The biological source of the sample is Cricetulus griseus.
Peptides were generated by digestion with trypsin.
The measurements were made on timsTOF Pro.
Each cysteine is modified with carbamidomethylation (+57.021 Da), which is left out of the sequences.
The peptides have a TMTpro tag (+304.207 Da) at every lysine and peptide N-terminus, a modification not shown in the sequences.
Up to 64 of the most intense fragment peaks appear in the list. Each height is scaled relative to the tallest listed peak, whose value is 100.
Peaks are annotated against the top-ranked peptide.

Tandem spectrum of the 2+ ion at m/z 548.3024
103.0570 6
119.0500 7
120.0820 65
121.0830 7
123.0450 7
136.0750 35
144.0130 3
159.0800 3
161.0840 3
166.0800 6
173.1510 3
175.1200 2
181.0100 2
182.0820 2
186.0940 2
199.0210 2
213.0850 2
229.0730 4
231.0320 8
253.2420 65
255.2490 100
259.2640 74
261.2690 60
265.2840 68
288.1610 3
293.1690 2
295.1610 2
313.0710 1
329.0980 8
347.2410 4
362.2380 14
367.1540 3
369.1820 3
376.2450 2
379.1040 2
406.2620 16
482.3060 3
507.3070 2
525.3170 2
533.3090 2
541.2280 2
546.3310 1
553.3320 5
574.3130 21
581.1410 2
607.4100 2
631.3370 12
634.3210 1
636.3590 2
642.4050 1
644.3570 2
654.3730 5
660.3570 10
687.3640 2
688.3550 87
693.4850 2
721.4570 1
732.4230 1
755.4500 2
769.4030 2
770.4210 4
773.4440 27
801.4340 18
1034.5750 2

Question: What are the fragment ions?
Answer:
- 182.0820: y1
- 295.1610: y2
- 362.2380: b1
- 574.3130: b3
- 631.3370: b4
- 688.3550: b5
- 801.4340: b6
- 546.3310: a3
- 660.3570: a5
- 773.4440: a6
- 136.0750: immonium Y

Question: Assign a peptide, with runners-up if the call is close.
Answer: GPDGGLLY (confident, 98%)

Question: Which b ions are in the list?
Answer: b1, b3, b4, b5 and b6.

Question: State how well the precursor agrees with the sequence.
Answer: m/z calculated: 548.3039. Resulting error: -2.8 ppm.